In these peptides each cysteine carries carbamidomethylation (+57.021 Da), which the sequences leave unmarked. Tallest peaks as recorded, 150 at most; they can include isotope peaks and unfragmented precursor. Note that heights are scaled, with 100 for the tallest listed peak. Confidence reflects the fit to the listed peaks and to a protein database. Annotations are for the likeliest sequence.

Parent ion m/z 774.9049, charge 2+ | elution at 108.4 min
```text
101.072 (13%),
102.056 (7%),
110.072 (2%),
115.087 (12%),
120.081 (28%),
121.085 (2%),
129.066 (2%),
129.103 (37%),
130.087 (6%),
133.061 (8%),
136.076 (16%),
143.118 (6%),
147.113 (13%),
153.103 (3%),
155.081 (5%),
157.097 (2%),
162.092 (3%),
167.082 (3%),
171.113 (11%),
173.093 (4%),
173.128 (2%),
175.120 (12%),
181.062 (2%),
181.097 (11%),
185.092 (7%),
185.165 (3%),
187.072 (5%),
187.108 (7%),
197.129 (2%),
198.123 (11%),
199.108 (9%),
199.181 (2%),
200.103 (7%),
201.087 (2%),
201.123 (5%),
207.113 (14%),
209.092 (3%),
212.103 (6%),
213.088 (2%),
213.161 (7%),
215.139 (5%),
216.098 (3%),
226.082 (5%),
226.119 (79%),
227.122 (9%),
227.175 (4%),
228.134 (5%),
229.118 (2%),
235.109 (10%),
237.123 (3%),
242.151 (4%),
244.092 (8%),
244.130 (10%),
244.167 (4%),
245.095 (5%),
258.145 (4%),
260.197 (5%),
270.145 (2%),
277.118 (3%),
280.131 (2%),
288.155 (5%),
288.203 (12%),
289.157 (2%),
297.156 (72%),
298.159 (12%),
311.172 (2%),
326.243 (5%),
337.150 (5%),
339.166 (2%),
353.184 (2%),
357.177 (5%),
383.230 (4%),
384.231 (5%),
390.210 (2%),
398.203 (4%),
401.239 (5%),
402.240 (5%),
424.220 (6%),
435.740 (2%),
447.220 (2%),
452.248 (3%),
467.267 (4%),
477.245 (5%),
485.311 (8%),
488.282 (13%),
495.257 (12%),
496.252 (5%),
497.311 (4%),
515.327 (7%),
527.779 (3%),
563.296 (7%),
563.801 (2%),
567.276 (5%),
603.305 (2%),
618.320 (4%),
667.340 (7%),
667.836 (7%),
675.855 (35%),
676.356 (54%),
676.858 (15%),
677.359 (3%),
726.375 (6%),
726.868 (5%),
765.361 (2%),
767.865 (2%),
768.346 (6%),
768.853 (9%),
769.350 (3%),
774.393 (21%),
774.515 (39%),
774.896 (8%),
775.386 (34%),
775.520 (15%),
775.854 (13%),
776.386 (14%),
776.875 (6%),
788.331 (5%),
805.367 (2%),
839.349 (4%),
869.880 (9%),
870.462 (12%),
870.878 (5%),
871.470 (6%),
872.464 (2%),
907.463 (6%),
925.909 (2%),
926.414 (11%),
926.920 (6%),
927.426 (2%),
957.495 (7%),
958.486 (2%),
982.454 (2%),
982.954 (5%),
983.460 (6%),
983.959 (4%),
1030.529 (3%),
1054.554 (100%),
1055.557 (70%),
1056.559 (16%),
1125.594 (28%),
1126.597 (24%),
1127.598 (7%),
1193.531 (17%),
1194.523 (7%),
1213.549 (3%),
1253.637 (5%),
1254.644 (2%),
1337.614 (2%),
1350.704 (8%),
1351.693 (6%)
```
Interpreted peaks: 175.120 = y_1, 288.203 = y_2, 488.282 = y_4, 603.305 = y_5, 870.462 = y_8, 435.740 = y_8^2, 957.495 = y_9, 1054.554 = y_10, 527.779 = y_10^2, 1125.594 = y_11, 563.296 = y_11^2, 1253.637 = y_12, 1350.704 = y_13, 675.855 = y_13^2, 726.375 = y_14^2, 199.108 = b_2, 424.220 = b_4, 495.257 = b_5, 618.320 = y_12-H2O^2, 667.340 = y_13-NH3^2, 181.097 = b_2-H2O, 477.245 = b_5-H2O, 171.113 = a_2, 297.156 = internal-PQA, 353.184 = internal-APSP, 357.177 = internal-AVDA, 398.203 = internal-TPQA, 452.248 = internal-PSPAV, 567.276 = internal-PSPAVD, 101.072 = imm(Q), 102.056 = imm(E), 298.159 = internal-PQA 13C, 563.801 = y_11^2 13C, 667.836 = y_13-NH3^2 13C, 676.356 = y_13^2 13C, 676.858 = y_13^2 13C2, 677.359 = y_13^2 13C3, 871.470 = y_8 13C, 1055.557 = y_10 13C, 1056.559 = y_10 13C2, 1126.597 = y_11 13C, 1127.598 = y_11 13C2, 1254.644 = y_12 13C
Peptide matches:
#1 PTPQAPSPAVDAEIR [99%]
Monoisotopic mass: 1547.7944 Da
Error: +0.6 ppm
Cleavages seen: 11 of 14
Protein: Nestin (NES, P48681)
Organism: Homo sapiens
Residues the ladder does not order: P8-V10, A12-E13

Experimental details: The biological material was derived from Homo sapiens. The sample: material: cells; extract: HLA class I bound peptides (immunoprecipitation); fraction: SCX fraction 1. Fragmented using HCD.